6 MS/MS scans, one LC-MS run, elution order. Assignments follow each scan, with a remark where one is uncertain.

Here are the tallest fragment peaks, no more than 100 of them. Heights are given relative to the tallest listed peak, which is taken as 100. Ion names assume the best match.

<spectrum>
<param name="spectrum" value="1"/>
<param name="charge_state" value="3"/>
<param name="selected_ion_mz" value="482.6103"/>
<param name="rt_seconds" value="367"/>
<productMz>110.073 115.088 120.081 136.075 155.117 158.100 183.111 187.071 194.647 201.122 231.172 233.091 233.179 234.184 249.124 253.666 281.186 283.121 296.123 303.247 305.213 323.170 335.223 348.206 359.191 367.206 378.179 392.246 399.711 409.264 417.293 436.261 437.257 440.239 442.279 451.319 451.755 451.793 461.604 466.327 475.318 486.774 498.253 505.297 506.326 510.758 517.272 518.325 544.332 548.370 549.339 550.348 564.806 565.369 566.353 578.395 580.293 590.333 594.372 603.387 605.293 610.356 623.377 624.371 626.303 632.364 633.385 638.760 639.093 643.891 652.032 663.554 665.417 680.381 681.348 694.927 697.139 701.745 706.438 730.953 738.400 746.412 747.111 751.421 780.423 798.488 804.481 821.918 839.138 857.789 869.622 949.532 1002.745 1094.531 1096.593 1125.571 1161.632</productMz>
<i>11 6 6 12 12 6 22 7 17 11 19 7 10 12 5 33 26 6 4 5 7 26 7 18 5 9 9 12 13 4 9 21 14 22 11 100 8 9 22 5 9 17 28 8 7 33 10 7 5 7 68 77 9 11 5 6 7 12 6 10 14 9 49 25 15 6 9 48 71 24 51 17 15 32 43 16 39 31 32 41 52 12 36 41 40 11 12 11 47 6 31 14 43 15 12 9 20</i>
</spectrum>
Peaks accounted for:
ion	m/z
y1	451.319
y2	566.353
y3	623.377
y7^2	505.297
b1	436.261
b2	549.339
b3	680.381
b4	751.421
y6-NH3^2	440.239
Possible peptides: {"[TMTpro]-MLMAAGDK[TMTpro] as its M+1 isotope": "confident, 99%"}
Protein's organism: Homo sapiens

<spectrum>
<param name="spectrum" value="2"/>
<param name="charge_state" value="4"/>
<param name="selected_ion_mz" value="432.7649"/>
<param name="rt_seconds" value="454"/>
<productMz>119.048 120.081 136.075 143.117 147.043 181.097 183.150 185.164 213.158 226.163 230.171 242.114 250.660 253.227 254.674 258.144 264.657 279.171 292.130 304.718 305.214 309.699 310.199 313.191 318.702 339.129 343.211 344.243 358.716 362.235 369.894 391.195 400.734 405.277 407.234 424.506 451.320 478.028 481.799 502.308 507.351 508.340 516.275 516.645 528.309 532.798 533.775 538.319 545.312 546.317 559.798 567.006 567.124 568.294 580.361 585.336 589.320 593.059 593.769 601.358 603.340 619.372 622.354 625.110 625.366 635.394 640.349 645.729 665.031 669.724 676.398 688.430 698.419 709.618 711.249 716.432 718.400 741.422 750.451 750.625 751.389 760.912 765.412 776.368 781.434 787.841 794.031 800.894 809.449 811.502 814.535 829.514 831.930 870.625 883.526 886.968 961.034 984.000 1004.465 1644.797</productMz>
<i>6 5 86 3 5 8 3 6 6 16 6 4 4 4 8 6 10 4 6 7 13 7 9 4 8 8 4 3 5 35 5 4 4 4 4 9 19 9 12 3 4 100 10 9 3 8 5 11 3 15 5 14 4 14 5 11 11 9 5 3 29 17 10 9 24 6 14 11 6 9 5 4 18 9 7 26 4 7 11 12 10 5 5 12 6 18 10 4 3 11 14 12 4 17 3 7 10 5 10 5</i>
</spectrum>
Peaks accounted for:
ion	m/z
y1	451.320
y1^2	226.163
y2	508.340
y2^2	254.674
y3^2	318.702
b1	362.235
b3	546.317
b4	603.340
b5	716.432
b6	829.514
y3-NH3	619.372
b3-H2O	528.309
b4-H2O	585.336
b5-H2O	698.419
b6-H2O	811.502
a5	688.430
int(LV-CO)	185.164
int(LV)	213.158
int(PSG)	242.114
int(SGL)	258.144
int(YQ)	292.130
int(VYQ)	391.195
imm Y	136.075
tag ion	305.214
Possible peptides: {"[TMTpro]-GPSGLLVYQGK[TMTpro] as its M+1 isotope": "confident, 99%"}
Protein's organism: Homo sapiens

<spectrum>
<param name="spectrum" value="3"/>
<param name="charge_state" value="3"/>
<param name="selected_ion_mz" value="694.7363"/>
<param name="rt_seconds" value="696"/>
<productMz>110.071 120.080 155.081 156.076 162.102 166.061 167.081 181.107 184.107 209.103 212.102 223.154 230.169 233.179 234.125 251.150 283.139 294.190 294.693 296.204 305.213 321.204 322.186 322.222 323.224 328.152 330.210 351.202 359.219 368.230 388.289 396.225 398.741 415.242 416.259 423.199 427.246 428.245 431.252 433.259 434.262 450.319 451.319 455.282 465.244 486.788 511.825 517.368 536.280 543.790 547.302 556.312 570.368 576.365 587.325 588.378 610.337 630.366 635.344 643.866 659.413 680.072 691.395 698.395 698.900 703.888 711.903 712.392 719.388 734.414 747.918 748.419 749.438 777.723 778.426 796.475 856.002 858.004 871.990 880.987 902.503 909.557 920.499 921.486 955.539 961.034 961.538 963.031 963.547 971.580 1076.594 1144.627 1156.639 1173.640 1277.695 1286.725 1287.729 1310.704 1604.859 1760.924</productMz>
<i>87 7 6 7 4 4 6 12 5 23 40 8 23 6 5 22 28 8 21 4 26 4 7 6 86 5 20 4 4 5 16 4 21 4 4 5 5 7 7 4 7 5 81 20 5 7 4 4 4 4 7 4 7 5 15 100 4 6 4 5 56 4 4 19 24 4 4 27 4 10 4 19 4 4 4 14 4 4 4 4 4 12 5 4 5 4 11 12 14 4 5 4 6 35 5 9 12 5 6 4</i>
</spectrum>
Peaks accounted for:
ion	m/z
y1	451.319
y2	588.378
y2^2	294.693
y3	659.413
y3^2	330.210
y4	796.475
y4^2	398.741
y5	909.557
y5^2	455.282
y7^2	556.312
b7	971.580
b9	1173.640
b10	1286.725
b11^2	712.392
b12^2	747.918
y2-H2O	570.368
y7-H2O^2	547.302
b11-NH3^2	703.888
int(HA-CO)	181.107
int(HA)	209.103
int(LH-CO)	223.154
int(LH)	251.150
int(LHA)	322.186
imm H	110.071
tag ion	305.213
b10 13C	1287.729
Possible peptides: {"[TMTpro]-PNALSALSDLHAHK[TMTpro]": "confident, 99%"}
Precursor mass error: -0.4 ppm; Protein's organism: Homo sapiens

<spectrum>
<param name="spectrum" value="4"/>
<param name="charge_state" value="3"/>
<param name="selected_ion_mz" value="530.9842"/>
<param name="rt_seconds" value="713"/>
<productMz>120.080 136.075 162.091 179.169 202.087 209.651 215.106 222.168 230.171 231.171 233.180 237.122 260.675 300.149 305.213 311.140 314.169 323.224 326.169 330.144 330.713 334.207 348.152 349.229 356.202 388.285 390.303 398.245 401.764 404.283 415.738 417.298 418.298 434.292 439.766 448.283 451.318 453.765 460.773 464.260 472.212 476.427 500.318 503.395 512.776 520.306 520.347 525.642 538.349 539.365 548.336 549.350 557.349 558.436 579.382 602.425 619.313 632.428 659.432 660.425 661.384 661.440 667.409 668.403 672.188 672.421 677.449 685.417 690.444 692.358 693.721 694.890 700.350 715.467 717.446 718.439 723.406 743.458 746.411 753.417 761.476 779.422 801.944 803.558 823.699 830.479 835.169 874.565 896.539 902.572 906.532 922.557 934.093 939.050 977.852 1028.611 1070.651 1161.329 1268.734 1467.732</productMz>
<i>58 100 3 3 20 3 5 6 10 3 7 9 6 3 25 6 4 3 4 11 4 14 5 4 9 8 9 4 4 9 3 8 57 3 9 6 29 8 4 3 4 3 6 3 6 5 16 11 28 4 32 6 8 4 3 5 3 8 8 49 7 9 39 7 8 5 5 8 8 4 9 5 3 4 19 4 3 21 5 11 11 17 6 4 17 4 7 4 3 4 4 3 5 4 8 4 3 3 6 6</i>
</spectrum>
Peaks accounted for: none made
Possible peptides: no confident match

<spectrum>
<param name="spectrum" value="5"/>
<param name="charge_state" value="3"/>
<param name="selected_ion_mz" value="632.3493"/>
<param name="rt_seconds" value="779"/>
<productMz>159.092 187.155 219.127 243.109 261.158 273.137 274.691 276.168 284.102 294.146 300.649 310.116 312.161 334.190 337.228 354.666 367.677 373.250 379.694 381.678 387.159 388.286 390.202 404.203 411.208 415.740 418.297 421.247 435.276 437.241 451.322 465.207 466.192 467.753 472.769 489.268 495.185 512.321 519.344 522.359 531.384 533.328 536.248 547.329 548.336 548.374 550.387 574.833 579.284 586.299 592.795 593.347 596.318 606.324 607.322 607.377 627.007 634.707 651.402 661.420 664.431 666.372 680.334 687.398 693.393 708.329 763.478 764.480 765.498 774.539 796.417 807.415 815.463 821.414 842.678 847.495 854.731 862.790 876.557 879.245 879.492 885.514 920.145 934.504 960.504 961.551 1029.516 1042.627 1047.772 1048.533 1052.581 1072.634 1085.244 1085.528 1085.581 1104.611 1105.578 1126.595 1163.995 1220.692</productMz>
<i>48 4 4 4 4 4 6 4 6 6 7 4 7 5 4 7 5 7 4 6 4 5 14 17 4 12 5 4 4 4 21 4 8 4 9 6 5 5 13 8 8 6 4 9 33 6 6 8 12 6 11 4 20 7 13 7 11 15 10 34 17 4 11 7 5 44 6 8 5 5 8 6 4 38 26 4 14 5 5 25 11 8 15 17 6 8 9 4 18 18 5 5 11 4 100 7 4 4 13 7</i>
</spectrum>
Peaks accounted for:
ion	m/z
y1	451.322
y2	548.336
y3	661.420
y4	847.495
y5	961.551
b2	579.284
b3	708.329
b4	821.414
b5	934.504
b6	1048.533
y4-NH3^2	415.740
y5-NH3^2	472.769
a3	680.334
imm W	159.092
Possible peptides: {"[TMTpro]-C[Carbamidomethyl]NEIINWLD[Dehydrated]K[TMTpro]": "probable, 90%"}
Precursor mass error: -0.4 ppm; Protein's organism: Homo sapiens

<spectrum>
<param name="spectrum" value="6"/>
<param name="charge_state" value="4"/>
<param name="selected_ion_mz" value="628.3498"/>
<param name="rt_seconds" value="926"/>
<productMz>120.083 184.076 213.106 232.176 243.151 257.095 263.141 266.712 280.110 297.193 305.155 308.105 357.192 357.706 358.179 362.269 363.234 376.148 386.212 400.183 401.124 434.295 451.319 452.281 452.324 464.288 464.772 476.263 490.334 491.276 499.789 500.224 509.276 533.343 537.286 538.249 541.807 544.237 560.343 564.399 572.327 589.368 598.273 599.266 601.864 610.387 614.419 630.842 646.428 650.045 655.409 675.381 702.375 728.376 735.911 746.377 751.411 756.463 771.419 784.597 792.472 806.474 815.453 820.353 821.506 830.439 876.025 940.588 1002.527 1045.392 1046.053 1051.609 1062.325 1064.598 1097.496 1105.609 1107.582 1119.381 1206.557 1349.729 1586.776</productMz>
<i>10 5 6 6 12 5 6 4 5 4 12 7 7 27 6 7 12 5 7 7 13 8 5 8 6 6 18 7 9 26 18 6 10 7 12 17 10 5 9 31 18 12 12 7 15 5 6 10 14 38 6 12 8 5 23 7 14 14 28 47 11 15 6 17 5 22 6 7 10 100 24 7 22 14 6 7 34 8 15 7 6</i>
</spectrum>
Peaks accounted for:
ion	m/z
y1	451.319
y2	564.399
y4	821.506
y6	1064.598
b2	491.276
b5	702.375
b6	815.453
y1-NH3	434.295
y7-H2O^2	572.327
a3	560.343
imm F	120.083
Possible peptides: {"[TMTpro]-GEPGGILC[Carbamidomethyl]FLPGWQEIK[TMTpro] as its M+1 isotope": "probable, 90%"}
Protein's organism: Homo sapiens

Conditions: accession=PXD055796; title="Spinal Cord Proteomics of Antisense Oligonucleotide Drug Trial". The specimen is from Homo sapiens. Sample details: run type: fraction series; material: spinal cord tissue; extract: high-pH reversed-phase peptide fraction; fraction: 23. For digestion, trypsin was used. The fragmentation method was HCD, and the measurements were made on Orbitrap Astral.